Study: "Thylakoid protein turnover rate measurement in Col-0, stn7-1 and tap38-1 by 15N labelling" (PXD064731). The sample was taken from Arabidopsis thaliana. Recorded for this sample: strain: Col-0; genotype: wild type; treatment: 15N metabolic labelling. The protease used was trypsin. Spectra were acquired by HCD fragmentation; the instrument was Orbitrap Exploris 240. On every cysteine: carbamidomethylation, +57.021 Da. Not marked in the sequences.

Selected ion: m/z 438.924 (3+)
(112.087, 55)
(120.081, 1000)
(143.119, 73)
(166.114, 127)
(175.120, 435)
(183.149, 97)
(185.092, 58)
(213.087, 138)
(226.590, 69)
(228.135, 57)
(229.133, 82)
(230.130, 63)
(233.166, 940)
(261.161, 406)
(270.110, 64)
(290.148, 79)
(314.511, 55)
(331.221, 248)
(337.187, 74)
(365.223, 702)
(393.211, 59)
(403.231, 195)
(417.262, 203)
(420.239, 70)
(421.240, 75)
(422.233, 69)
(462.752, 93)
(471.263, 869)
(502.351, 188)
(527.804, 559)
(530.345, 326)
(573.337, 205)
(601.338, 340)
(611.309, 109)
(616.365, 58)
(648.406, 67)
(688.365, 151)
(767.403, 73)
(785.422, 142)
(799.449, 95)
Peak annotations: none made
Plausible peptides: unknown